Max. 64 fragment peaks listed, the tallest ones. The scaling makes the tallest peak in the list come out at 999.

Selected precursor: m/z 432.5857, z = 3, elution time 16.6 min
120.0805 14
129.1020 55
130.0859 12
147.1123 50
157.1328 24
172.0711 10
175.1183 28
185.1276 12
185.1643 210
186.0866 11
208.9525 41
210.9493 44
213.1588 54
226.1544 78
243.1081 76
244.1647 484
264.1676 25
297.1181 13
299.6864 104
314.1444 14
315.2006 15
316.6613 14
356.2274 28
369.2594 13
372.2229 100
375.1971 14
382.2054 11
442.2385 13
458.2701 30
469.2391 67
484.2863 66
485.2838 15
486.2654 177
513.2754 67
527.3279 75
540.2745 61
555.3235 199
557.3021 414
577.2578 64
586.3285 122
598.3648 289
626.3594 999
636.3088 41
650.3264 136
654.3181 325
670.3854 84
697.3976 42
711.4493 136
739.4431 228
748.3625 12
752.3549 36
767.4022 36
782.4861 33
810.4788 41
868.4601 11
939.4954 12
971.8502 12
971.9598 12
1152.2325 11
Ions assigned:
m/z 147.11: y1
m/z 244.16: y2
m/z 315.20: y3
m/z 372.22: y4
m/z 486.27: y5
m/z 557.30: y6
m/z 670.39: y7
m/z 213.16: b2
m/z 369.26: b3
m/z 484.29: b4
m/z 555.32: b5
m/z 626.36: b6
m/z 739.44: b7
m/z 810.48: b8
m/z 129.10: y1-H2O
m/z 130.09: y1-NH3
m/z 226.15: y2-H2O
m/z 469.24: y5-NH3
m/z 540.27: y6-NH3
m/z 185.16: a2
m/z 527.33: a5
m/z 598.36: a6
m/z 711.45: a7
m/z 782.49: a8
m/z 157.13: int. AI-CO
m/z 172.07: int. NG
m/z 185.13: int. AI
m/z 186.09: int. AN
m/z 243.11: int. ANG
m/z 314.14: int. ANGA
m/z 442.24: int. VRDA
Match: IVRDAAIANGAPK
How sure: high
Modifications: none | Molecular formula: C56H98N18O17 | Calculated monoisotopic mass: 1294.7357 Da | Neutral mass: 1294.735 Da

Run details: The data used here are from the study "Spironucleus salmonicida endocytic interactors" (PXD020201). The sample derives from Spironucleus salmonicida. Sample details: extract: native anti-HA co-immunoprecipitation eluate. The digesting enzyme was trypsin. Spectra from Orbitrap Fusion Lumos.